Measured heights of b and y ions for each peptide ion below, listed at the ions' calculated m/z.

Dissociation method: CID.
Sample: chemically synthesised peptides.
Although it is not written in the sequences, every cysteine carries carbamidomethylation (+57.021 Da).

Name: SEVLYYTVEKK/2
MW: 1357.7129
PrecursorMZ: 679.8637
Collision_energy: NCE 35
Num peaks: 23
217.0819 22 b2
275.2078 14 y2
316.1503 37 b3
384.2185 1 y6++
404.2504 4 y3
429.2344 13 b4
465.7502 4 y7++
503.3188 7 y4
522.2922 15 y8++
571.8264 65 y9++
592.2977 8 b5
604.3665 22 y5
606.8110 1 b10++
636.3477 4 y10++
755.3610 4 b6
767.4298 70 y6
856.4087 3 b7
930.4931 100 y7
955.4771 2 b8
1043.5771 56 y8
1084.5198 7 b9
1142.6456 18 y9
1212.6146 2 b10

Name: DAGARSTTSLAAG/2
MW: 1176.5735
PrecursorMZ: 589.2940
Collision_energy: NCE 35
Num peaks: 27
187.0713 1 b2
218.1135 2 y3
244.0928 1 b3
315.1299 1 b4
330.1590 1 b7++
331.1976 1 y4
380.6828 1 b8++
418.2296 1 y5
424.1989 1 b9++
471.2310 1 b5
480.7409 8 b10++
496.2620 1 y11++
516.2595 63 b11++
519.2773 1 y6
531.7805 1 y12++
551.7780 100 b12++
558.2631 1 b6
620.3250 1 y7
659.3107 2 b7
707.3570 1 y8
760.3584 3 b8
847.3904 2 b9
863.4581 1 y9
934.4952 1 y10
960.4745 10 b10
991.5167 1 y11
1031.5116 8 b11

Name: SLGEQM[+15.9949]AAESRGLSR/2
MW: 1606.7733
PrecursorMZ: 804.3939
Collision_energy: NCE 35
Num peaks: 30
258.1448 7 b3
262.1510 4 y2
375.2350 5 y3
387.1874 9 b4
432.2565 24 y4
438.2383 3 y8++
473.7569 8 y9++
515.2460 19 b5
547.2746 6 y10++
588.3576 7 y5
611.3038 62 y11++
617.2800 8 b12++
662.2814 7 b6
673.8221 9 b13++
675.3896 100 y6
704.3359 12 y13++
717.3381 11 b14++
733.3185 10 b7
875.4694 6 y8
933.3982 13 b9
946.5065 8 y9
1020.4302 3 b10
1093.5419 4 y10
1176.5314 10 b11
1221.6005 4 y11
1233.5529 1 b12
1346.6368 4 b13
1350.6431 3 y12
1407.6646 1 y13
1433.6689 12 b14

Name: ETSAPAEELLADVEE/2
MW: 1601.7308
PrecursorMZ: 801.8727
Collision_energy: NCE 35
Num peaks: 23
277.1030 19 y2
318.1296 2 b3
376.1714 19 y3
389.1667 13 b4
486.2195 2 b5
491.1984 58 y4
557.2566 8 b6
562.2355 90 y5
675.3196 62 y6
686.2991 22 b7
788.4036 21 y7
815.3417 11 b8
917.4462 27 y8
928.4258 49 b9
1041.5099 100 b10
1046.4888 10 y9
1112.5470 93 b11
1117.5259 2 y10
1214.5787 57 y11
1227.5740 47 b12
1285.6158 4 y12
1326.6423 41 b13
1455.6849 12 b14

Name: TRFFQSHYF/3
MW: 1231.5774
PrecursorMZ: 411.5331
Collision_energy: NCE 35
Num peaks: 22
166.0863 22 y1
203.1159 2 b3++
258.1561 14 b2
276.6501 7 b4++
277.1239 7 y4++
329.1496 9 y2
340.6794 61 b5++
341.1532 38 y5++
384.1954 9 b6++
452.7249 9 b7++
466.2085 5 y3
488.2216 12 y7++
534.2565 23 b8++
552.2929 24 b4
553.2405 100 y4
566.2722 4 y8++
680.3515 2 b5
681.2991 20 y5
767.3835 1 b6
828.3675 1 y6
904.4424 1 b7
975.4359 1 y7

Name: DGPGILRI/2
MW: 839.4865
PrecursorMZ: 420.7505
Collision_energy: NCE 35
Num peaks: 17
132.1019 4 y1
173.0557 1 b2
270.1085 2 b3
286.2000 1 y5++
288.2030 12 y2
327.1299 6 b4
334.7263 100 y6++
355.2032 17 b7++
363.2371 10 y7++
401.2871 79 y3
440.2140 30 b5
514.3712 11 y4
553.2980 5 b6
571.3926 9 y5
668.4454 3 y6
709.3992 13 b7
725.4669 1 y7

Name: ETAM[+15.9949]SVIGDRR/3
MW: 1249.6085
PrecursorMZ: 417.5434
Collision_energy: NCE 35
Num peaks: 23
166.1137 7 y2++
175.1190 3 y1
223.6271 1 y3++
231.0975 1 b2
252.1379 23 y4++
302.1347 1 b3
308.6799 29 y5++
331.2201 1 y2
358.2141 17 y6++
401.7301 100 y7++
446.2470 1 y3
449.1701 1 b4
475.2478 31 y8++
503.2685 1 y4
510.7664 26 y9++
538.7557 1 b10++
561.2902 1 y10++
616.3525 1 y5
715.4210 1 y6
748.3546 1 b7
802.4530 1 y7
805.3760 1 b8
1020.5255 1 y9

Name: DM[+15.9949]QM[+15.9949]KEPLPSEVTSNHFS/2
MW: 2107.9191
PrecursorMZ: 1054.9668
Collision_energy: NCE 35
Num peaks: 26
390.1772 6 y3
391.1282 4 b3
504.2201 4 y4
504.2251 4 y9++
538.1636 14 b4
591.2521 7 y5
595.2650 1 b10++
609.2935 1 y11++
666.2585 7 b5
692.2998 25 y6
709.3206 1 b12++
722.3412 1 y13++
786.3887 4 y14++
791.3682 18 y7
795.3011 33 b6
803.3604 1 b14++
859.9064 6 y15++
860.3818 5 b15++
892.3539 3 b7
920.4108 12 y8
923.9356 14 y16++
928.9113 40 b16++
997.4533 100 y17++
1002.4455 74 b17++
1005.4380 80 b8
1007.4429 8 y9

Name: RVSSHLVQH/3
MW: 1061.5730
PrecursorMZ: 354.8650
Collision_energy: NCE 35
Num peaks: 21
156.0768 94 y1
172.1080 1 b3++
215.6241 1 b4++
248.6475 12 y4++
284.1353 100 y2
284.1535 100 b5++
317.1770 11 y5++
340.6956 78 b6++
343.2088 37 b3
360.6930 1 y6++
383.2037 55 y3
390.2298 23 b7++
404.2090 5 y7++
430.2408 19 b4
454.2591 71 b8++
496.2878 55 y4
567.2997 46 b5
633.3467 1 y5
680.3839 4 b6
720.3787 5 y6
779.4523 5 b7

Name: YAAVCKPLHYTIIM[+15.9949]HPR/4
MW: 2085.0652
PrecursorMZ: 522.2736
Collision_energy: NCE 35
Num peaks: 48
175.1190 3 y1
186.0935 1 y4+++
205.1190 1 y3++
223.7882 1 y5+++
235.1077 40 b2
261.4829 4 y6+++
272.1717 16 y2
278.6367 3 y4++
295.1655 1 y7+++
306.1448 18 b3
335.1787 5 y5++
347.5164 1 b9+++
349.5199 2 y8+++
391.7207 3 y6++
395.2062 5 y9+++
405.2133 11 b4
409.2306 17 y3
435.5534 5 b11+++
442.2446 7 y7++
452.2415 5 b8++
465.2518 18 y11+++
473.2481 5 b12+++
507.9501 14 y12+++
556.2661 22 y4
561.2937 100 y13+++
565.2439 4 b5
592.3057 14 y9++
594.3165 83 y14+++
602.3026 8 b10++
605.6409 14 b15+++
641.6746 44 y16+++
648.8477 9 y10++
652.8264 9 b11++
669.3501 20 y5
693.3389 2 b6
697.3741 33 y11++
761.4216 15 y12++
765.9105 4 b13++
782.4341 9 y6
839.4282 6 b14++
841.4369 17 y13++
883.4818 8 y7
903.4757 1 b8
907.9576 1 b15++
956.4841 1 b16++
1040.5345 1 b9
1046.5452 4 y8
1183.6041 1 y9

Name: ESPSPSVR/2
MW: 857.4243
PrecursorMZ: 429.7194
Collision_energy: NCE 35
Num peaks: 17
175.1190 12 y1
217.0819 6 b2
229.6397 2 y4++
273.1557 1 y5++
274.1874 3 y2
314.1347 1 b3
321.6821 100 y6++
361.2194 8 y3
365.1981 11 y7++
401.1667 8 b4
458.2722 80 y4
498.2195 1 b5
545.3042 7 y5
585.2515 1 b6
642.3569 14 y6
684.3199 1 b7
729.3890 1 y7

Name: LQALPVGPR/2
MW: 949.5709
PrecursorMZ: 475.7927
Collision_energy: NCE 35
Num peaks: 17
214.6344 1 y4++
242.1499 55 b2
263.1608 3 y5++
272.1717 1 y2
313.1870 37 b3
319.7029 1 y6++
329.1932 7 y3
355.2214 1 y7++
426.2711 34 b4
428.2616 1 y4
525.3143 90 y5
622.3923 3 b6
638.3984 29 y6
679.4138 1 b7
709.4355 100 y7
776.4665 1 b8
837.4941 1 y8